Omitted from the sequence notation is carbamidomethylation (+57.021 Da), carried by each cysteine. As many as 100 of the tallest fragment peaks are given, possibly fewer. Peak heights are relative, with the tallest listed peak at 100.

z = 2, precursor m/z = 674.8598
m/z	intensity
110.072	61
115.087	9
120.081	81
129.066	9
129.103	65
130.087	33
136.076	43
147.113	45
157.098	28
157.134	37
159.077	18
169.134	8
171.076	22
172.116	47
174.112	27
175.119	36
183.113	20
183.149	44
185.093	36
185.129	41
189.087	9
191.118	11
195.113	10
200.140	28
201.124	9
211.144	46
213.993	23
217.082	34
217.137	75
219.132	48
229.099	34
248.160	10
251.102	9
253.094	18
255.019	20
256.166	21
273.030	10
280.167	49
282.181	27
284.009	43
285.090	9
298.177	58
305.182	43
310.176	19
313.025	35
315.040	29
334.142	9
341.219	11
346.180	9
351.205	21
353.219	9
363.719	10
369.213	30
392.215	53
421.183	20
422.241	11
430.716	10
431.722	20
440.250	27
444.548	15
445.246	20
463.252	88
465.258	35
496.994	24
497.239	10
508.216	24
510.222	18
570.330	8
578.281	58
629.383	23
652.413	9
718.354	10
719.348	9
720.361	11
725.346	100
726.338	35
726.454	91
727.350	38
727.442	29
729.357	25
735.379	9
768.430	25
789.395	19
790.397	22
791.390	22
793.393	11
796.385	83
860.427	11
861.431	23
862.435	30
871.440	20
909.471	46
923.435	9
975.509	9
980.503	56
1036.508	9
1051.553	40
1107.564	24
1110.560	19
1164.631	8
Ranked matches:
1. SPLAALAFDASGTK, 99%
PTMs: none | Mass error: +1.2 ppm | Neutral mass: 1347.705 Da
Marked peaks: [(147.11, "y1"), (248.16, "y2"), (305.18, "y3"), (392.22, "y4"), (463.25, "y5"), (578.28, "y6"), (725.35, "y7"), (796.39, "y8"), (909.47, "y9"), (980.50, "y10"), (1051.55, "y11"), (1164.63, "y12"), (185.09, "b2"), (298.18, "b3"), (369.21, "b4"), (440.25, "b5"), (129.10, "y1-H2O"), (130.09, "y1-NH3"), (445.25, "y5-H2O"), (280.17, "b3-H2O"), (351.21, "b4-H2O"), (422.24, "b5-H2O"), (157.10, "a2"), (341.22, "a4"), (256.17, "internal LAA"), (282.18, "internal PLA"), (334.14, "internal AFD"), (353.22, "internal PLAA"), (120.08, "imm(F)")]

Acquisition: The sample was taken from Homo sapiens. Ions fragmented via HCD.